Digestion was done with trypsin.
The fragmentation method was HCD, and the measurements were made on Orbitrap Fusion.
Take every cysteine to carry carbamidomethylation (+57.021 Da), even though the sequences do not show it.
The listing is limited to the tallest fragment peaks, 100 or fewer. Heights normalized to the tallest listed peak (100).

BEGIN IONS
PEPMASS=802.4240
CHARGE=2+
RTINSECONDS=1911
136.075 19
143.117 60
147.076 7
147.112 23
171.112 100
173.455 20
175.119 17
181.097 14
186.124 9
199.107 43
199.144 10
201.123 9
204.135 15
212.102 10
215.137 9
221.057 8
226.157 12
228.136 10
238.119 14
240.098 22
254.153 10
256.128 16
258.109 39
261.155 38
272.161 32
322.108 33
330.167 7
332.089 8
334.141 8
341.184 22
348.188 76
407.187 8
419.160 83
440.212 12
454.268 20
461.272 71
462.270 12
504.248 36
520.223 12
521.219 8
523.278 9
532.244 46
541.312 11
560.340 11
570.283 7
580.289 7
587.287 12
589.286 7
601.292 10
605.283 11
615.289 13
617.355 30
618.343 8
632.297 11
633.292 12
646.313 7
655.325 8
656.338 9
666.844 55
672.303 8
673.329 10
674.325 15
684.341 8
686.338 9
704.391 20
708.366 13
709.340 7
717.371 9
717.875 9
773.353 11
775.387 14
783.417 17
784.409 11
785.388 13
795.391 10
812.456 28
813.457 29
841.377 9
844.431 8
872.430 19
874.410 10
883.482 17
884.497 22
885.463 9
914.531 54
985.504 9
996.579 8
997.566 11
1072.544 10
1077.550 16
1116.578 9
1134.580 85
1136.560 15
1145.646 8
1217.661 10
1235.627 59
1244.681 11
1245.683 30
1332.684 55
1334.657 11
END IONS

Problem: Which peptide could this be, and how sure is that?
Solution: GLTPTGM[Dioxidation]LPSGVLSGGK
Probability correct: 90%

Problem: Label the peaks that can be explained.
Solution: a2 (143.117); y1 (147.112); b2 (171.112); TP-H2O internal (181.097); y2-H2O (186.124); TP internal (199.107); LS internal (201.123); y2 (204.135); LT internal (215.137); GM[Dioxidation] internal (221.057); PTG-H2O internal (238.119); b3-H2O (254.153); PTG internal (256.128); y3 (261.155); b3 (272.161); TGM[Dioxidation] internal (322.108); GM[Dioxidation]L internal (334.141); PSGV internal (341.184); y4 (348.188); PTGM[Dioxidation] internal (419.160); PSGVL internal (454.268); y5 (461.272); PTGM[Dioxidation]L internal (532.244); y6 (560.340); y7 (617.355); y14²⁺ (666.844); b7-H2O (672.303); y8 (704.391); y15-H2O²⁺ (708.366); y15²⁺ (717.371); y15²⁺ M+1 (717.875); y9-NH3 (784.409); b8-H2O (785.388); y10 (914.531); y11 (1077.550); y12-H2O (1116.578); y12 (1134.580); y13 (1235.627); y14 (1332.684)

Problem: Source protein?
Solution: Protein phosphatase 3 catalytic subunit alpha (Ppp3ca, P63328), residues 425 to 441.

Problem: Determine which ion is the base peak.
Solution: That peak, m/z 171.112, is b2: the first 2 residues (GL), charge 1+.

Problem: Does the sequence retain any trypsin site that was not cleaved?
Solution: There are none.